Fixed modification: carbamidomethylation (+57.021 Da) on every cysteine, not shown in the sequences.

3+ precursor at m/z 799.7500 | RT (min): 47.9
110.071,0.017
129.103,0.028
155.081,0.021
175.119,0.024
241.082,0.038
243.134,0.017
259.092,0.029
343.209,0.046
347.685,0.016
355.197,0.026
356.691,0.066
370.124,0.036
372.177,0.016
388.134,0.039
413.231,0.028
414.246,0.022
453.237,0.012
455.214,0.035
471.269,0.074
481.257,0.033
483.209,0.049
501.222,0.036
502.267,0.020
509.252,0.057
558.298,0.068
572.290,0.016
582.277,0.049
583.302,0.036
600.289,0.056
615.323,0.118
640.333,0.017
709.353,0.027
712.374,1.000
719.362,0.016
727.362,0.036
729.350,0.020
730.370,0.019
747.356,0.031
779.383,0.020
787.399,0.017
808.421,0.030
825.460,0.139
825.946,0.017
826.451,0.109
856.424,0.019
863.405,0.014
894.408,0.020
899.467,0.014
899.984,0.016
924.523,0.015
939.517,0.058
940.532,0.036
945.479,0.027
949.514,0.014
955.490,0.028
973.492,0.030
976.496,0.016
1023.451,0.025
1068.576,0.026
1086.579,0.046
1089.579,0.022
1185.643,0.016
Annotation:
y1 +R 175.119
y3 +PA 343.209
y4 +A 414.246
y5 +G 471.269
y6 +S 558.298
y7 +G 615.323
y8 +P 712.374
y8++ 356.691
y9 +L 825.460
y9++ 413.231
y10 +V 924.523
y12 +GS 1068.576
y17++ 825.946
y18++ +F 899.467
b2 +EE 259.092
b3 +E 388.134
b4 +I 501.222
b5 +V 600.289
b6 +F 747.356
y8-H2O++ 347.685
y9-NH3 808.421
y13-H2O++ 583.302
y14-NH3++ 640.333
b2-H2O 241.082
b3-H2O 370.124
b4-H2O 483.209
b5-H2O 582.277
b6-H2O 729.350
b18-NH3++ 955.490
a5 572.290
a6 719.362
int. PG 155.081
int. EI 243.134
int. PEK 355.197
int. EEI 372.177
int. FPEK 502.267
Top candidate: EEEIVFPEKLN[Deamidated]GSVLPGSGAPAR - 0.99
Mass error: +2.4 ppm
Backbone bonds with an ion: 15 of 22
Taxon: Homo sapiens
Measured neutral mass: 2396.228 Da

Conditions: This sample is of Homo sapiens origin. Proteolysis: trypsin. Fragmentation | HCD.